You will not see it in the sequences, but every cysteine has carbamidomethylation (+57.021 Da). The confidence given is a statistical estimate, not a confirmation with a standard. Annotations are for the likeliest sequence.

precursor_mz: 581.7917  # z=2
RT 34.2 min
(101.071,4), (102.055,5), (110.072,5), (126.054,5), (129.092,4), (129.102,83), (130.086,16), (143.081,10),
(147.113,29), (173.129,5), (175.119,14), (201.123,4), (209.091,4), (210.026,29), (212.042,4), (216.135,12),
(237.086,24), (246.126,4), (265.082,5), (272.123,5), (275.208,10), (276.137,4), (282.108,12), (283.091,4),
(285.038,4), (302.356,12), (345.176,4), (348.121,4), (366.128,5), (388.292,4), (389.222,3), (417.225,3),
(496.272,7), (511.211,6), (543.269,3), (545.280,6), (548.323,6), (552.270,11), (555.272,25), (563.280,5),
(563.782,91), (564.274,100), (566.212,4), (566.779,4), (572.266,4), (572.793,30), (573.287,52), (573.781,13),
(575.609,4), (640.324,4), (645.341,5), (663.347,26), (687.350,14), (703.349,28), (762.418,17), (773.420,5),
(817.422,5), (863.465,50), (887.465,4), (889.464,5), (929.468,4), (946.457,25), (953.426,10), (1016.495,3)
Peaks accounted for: 129.102: y1-H2O; 863.465: y7; 572.793: prec-H2O++; 147.113: y1; 663.347: y5; 762.418: y6; 130.086: y1-NH3; 282.108: b2-H2O; 143.081: a1; 275.208: y2; 548.323: y4; 272.123: a2; 645.341: y5-H2O; 102.055: imm(E); 388.292: y3; 283.091: b2-NH3; 101.071: imm(Q)
Candidate sequences:
#1 [+42.0106]-QETVDCLKK - very high, 99%
Modifications: acetylation on the N-terminus
Calculated mass: 1161.5700 Da
Share of listed intensity explained: 34%
Backbone bonds with an ion: 7 of 8
Measured neutral mass: 1161.569 Da
Residues whose order the peaks leave open: Q1-E2

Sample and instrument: The analysed material came from Homo sapiens. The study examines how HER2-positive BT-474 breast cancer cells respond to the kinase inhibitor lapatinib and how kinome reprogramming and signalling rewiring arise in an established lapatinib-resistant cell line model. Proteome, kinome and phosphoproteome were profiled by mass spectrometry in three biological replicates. Sample details: material: cultured breast cancer cells. The enzyme used for digestion was trypsin. Ion dissociation was performed by HCD.